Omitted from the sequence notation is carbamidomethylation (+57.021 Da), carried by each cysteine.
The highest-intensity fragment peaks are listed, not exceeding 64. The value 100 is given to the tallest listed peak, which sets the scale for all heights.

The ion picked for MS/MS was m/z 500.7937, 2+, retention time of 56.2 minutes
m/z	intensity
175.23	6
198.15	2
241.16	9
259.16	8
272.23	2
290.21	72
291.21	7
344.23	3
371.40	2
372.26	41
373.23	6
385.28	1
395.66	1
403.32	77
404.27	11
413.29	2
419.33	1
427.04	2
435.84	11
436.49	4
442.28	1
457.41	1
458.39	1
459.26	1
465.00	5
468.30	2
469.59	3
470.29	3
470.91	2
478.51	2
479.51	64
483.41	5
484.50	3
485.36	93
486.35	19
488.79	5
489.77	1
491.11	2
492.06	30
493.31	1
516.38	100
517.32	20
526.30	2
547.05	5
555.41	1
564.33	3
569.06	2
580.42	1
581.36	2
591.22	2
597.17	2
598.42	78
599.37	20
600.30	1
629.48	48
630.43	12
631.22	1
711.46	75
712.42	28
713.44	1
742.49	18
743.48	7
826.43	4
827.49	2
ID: [Carbamyl]-SQLLILDR [0.90]
Mods: carbamylation on the N-terminus
Molecular formula: C43H77N13O14
Calculated mass: 999.5713 Da
Mass error: +1.6 ppm
Share of listed intensity explained: 84%
Backbone bonds with an ion: 7 of 7
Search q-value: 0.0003
Stretches of unproven order: none
Fragment annotation: 175.23 y1, 241.16 b2-H2O, 259.16 b2, 290.21 y2, 344.23 a3, 372.26 b3, 373.23 b3 M+1, 403.32 y3, 404.27 y3 M+1, 435.84 y7²⁺, 485.36 b4, 486.35 b4 M+1, 492.06 precursor-H2O²⁺, 516.38 y4, 517.32 y4 M+1, 598.42 b5, 599.37 b5 M+1, 629.48 y5, 630.43 y5 M+1, 711.46 b6, 712.42 b6 M+1, 742.49 y6, 743.48 y6 M+1, 826.43 b7, 827.49 b7 M+1

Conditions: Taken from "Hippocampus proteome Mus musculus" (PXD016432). The sample originates from Mus musculus. Proteolytic enzyme: trypsin. The instrument was Orbitrap Fusion ETD, and the fragmentation method was CID. The fragment scans are low resolution (about ±0.5 m/z).